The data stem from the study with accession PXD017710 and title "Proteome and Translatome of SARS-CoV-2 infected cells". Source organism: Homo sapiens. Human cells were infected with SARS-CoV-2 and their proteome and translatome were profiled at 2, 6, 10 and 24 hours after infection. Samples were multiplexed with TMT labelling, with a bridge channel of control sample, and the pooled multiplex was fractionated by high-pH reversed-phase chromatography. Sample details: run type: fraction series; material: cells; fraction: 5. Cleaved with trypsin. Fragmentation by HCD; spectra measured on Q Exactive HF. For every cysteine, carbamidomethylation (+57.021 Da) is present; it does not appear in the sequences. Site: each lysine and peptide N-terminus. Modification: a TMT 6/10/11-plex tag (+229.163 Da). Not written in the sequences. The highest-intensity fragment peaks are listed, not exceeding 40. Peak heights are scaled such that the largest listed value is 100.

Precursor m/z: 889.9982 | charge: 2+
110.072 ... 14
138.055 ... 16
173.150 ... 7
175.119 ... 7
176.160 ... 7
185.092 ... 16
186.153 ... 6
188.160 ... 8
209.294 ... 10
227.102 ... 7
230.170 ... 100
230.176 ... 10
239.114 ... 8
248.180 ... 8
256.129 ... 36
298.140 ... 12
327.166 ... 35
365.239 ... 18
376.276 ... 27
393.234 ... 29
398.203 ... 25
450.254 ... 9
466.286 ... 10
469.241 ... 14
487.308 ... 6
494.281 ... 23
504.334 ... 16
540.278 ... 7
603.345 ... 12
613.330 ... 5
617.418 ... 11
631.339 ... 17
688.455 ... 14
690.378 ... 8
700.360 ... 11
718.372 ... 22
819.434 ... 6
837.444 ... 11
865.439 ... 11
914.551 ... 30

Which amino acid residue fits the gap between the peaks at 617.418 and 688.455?
With a residue mass of 71.037, alanine (A) matches the gap of 71.037.

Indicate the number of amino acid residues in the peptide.
Its length is 11 residues.

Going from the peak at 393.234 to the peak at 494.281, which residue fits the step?
The observed gap, 101.047, agrees with the residue mass of threonine (T), 101.048.

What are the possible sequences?
1. YTHSFPEALQK (0.99)

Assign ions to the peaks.
230.170 (whole tag) | 914.551 (y6) | 393.234 (b1) | 376.276 (y1) | 494.281 (b2) | 718.372 (b4) | 365.239 (a1) | 631.339 (b3) | 504.334 (y2) | 110.072 (imm(H)) | 688.455 (y4) | 603.345 (a3) | 298.140 (int. PEA) | 617.418 (y3) | 865.439 (b5) | 700.360 (b4-H2O) | 837.444 (a5) | 466.286 (a2) | 239.114 (int. TH) | 690.378 (a4) | 227.102 (int. PE) | 487.308 (y2-NH3) | 613.330 (b3-H2O)

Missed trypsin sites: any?
Count: 0.

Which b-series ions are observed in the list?
b1, b2, b3, b4 and b5.

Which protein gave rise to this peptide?
NAD kinase 2, mitochondrial (NADK2, Q4G0N4), residues 198 to 208.

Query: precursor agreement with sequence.
A theoretical m/z of 889.9957 puts the error at +2.8 ppm.